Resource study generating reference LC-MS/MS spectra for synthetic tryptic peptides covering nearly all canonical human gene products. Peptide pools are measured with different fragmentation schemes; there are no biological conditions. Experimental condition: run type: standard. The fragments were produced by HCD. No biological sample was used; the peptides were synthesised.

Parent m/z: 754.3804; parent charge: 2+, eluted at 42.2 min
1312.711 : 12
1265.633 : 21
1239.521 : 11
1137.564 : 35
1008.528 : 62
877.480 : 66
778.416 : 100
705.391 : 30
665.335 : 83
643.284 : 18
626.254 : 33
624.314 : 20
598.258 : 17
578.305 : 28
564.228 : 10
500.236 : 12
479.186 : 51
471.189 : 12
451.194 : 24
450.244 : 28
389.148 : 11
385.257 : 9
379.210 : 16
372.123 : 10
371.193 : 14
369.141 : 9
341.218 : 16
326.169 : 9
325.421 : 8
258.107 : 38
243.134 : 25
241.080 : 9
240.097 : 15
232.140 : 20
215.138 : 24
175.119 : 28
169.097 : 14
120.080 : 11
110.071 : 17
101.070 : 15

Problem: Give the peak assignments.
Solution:
* 175.119 = y1 +R
* 232.140 = y2 +G
* 379.210 = y3 +F
* 450.244 = y4 +A
* 578.305 = y5 +Q
* 665.335 = y6 +S
* 778.416 = y7 +L
* 877.480 = y8 +V
* 1008.528 = y9 +M
* 1137.564 = y10 +E
* 1265.633 = y11 +Q
* 243.134 = b2 +LE
* 371.193 = b3 +Q
* 500.236 = b4 +E
* 624.314 = y11-H2O^2
* 215.138 = a2
* 240.097 = internal EQ-H2O
* 258.107 = internal EQ
* 389.148 = internal QEM
* 101.070 = Q immonium
* 120.080 = F immonium

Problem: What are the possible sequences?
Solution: LEQEMVLSQAFGR
Estimated confidence: 99%
Other possibilities: n/a

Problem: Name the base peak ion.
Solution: m/z 778.416 is assigned as y7, that is, the last 7 residues (LSQAFGR), charge 1+.

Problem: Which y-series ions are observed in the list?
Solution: y1, y2, y3, y4, y5, y6, y7, y8, y9, y10 and y11.